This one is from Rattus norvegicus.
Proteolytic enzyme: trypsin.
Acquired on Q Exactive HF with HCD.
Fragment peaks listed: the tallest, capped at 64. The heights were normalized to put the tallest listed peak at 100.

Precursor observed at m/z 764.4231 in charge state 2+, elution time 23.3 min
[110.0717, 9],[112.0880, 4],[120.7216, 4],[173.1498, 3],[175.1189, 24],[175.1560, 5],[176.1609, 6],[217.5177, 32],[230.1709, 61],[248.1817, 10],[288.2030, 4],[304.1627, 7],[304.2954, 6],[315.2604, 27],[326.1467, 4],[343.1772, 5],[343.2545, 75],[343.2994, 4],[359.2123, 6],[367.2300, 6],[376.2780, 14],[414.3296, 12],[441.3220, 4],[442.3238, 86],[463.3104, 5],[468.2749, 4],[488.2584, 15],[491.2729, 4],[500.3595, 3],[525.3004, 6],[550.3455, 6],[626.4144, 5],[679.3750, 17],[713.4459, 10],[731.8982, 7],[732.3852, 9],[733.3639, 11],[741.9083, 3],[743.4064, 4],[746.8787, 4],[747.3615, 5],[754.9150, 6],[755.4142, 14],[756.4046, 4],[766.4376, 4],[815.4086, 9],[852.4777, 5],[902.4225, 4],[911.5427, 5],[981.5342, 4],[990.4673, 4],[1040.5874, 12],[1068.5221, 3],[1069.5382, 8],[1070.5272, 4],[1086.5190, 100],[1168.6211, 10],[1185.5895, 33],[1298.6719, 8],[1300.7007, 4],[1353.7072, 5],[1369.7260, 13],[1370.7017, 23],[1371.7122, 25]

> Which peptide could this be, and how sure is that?
(+229.16)-IVPSSPTEQGQR, probability 99%

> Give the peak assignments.
175.1189 = y(1), 488.2584 = y(4), 815.4086 = y(7), 902.4225 = y(8), 1086.5190 = y(10), 1185.5895 = y(11), 343.2545 = b(1), 442.3238 = b(2), 626.4144 = b(4), 713.4459 = b(5), 911.5427 = b(7), 1040.5874 = b(8), 1353.7072 = b(11), 343.1772 = y(3)-NH3, 1068.5221 = y(10)-H2O, 315.2604 = a(1), 414.3296 = a(2), 755.4142 = precursor-H2O^2, 112.0880 = imm. R-NH3, 230.1709 = whole tag

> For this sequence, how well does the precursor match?
From the calculated m/z, 764.4201, an error of +4.0 ppm follows.

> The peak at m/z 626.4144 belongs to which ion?
m/z 626.4144 is due to b(4), that is, the first 4 residues (IVPS), charge 1+.